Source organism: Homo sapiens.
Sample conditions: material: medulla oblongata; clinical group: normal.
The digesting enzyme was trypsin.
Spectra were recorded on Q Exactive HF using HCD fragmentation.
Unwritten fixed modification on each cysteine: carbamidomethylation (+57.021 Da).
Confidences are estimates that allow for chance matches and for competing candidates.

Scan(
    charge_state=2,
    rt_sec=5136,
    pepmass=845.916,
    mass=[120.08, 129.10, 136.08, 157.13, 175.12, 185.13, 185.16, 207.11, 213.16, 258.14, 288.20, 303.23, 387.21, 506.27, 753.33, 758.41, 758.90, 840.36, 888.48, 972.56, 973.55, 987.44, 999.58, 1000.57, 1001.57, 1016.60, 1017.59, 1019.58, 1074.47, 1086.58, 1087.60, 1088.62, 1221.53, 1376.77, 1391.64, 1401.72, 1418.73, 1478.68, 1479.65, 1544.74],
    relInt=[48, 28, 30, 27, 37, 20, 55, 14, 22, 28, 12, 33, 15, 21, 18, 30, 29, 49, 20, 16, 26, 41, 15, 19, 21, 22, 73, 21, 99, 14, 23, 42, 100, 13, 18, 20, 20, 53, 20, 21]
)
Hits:
1) LVSGLFSFSSCPFSR (0.99)
Modifications: only the fixed ones
Monoisotopic mass: 1689.8185 Da
Bonds covered: 9 of 14
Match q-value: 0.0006
Source protein: Ectonucleoside triphosphate diphosphohydrolase 2 (ENTPD2, Q9Y5L3)
Location: 313-327
Organism: Homo sapiens
Fragment assignments:
mz,ion
120.08,imm F
175.12,y1
185.16,a2
213.16,b2
258.14,int SGL
506.27,y4
753.33,y6
840.36,y7
987.44,y8
1074.47,y9
1221.53,y10
1391.64,y12
1478.68,y13